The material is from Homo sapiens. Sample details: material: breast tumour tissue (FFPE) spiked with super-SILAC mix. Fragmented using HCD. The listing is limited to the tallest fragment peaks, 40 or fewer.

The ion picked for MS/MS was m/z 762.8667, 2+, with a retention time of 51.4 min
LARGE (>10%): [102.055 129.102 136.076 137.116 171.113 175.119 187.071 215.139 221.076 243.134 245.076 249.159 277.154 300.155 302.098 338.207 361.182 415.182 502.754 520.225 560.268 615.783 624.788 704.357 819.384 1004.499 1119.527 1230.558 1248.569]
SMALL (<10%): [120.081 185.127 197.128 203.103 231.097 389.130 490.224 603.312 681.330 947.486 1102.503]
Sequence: YLEN[Deamidated]GKDTLERAD
Chance of being right: 99%
Modifications: deamidation on N4; Elemental formula: C64H101N17O26; Calculated mass: 1523.7104 Da; Precursor error: +5.6 ppm; Matched intensity: 80%; Backbone bonds with an ion: 10 of 12
Assignments: 361.18 y3 | 490.22 y4 | 603.31 y5 | 704.36 y6 | 819.38 y7 | 947.49 y8 | 1004.50 y9 | 502.75 y9++ | 1119.53 y10 | 560.27 y10++ | 1248.57 y11 | 624.79 y11++ | 681.33 y12++ | 277.15 b2 | 187.07 y2-H2O | 1102.50 y10-NH3 | 1230.56 y11-H2O | 615.78 y11-H2O++ | 249.16 a2 | 197.13 internal-TL-H2O | 215.14 internal-TL | 243.13 internal-LE | 245.08 internal-EN[Deamidated] | 302.10 internal-EN[Deamidated]G | 415.18 internal-LEN[Deamidated]G | 102.06 imm E | 136.08 imm Y